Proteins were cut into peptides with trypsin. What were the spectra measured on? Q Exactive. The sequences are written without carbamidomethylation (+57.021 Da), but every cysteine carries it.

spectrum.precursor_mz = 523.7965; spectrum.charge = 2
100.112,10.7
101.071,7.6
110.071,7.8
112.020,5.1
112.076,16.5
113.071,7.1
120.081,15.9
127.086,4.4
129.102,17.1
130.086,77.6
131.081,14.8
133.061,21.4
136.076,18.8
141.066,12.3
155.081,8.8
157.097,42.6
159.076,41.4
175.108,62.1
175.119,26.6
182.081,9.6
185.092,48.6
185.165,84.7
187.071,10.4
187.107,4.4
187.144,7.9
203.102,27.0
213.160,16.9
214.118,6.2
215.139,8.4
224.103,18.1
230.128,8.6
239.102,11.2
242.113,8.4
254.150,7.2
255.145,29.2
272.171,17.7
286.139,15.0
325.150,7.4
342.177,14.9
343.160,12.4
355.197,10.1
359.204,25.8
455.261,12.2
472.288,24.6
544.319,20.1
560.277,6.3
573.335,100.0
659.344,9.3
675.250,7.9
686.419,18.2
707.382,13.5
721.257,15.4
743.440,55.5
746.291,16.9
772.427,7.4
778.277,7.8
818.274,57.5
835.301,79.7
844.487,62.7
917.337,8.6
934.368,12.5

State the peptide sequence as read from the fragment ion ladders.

The precursor ion at m/z 523.7965 carries charge 2+, so its neutral mass is 1045.578 Da.

Take water plus a proton (19.018) as the start and read the y series from the C-terminus:
y1 175.119: +156.101 = R
y2 272.171: +97.052 = P
y3 359.204: +87.033 = S
y4 472.288: +113.084 = L/I
y5 573.335: +101.047 = T
y6 686.419: +113.084 = L/I
y7 743.440: +57.021 = G
y8 844.487: +101.047 = T
Subtracting the last y ion from MH+: 202.10 = possibly T + T

Reading, N- to C-terminus: {202.10}TGLTLSPR (unresolved stretches are given as masses). Leu and Ile weigh the same, so both are written L.

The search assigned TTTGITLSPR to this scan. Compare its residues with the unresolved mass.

202.10 = TT (calculated 202.095)
Its calculated mass is 1045.577 Da, and the precursor gives 1045.578.

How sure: 99%
Peak identities: 131.081 [internal-TG-CO], 141.066 [internal-TG-H2O], 159.076 [internal-TG], 175.108 [a2], 175.119 [y1], 185.092 [b2-H2O], 187.144 [internal-IT-CO], 203.102 [b2], 215.139 [internal-IT], 255.145 [y2-NH3], 272.171 [y2], 286.139 [b3-H2O], 342.177 [y3-NH3], 343.160 [b4-H2O], 359.204 [y3], 455.261 [y4-NH3], 472.288 [y4], 573.335 [y5], 686.419 [y6], 743.440 [y7], 844.487 [y8]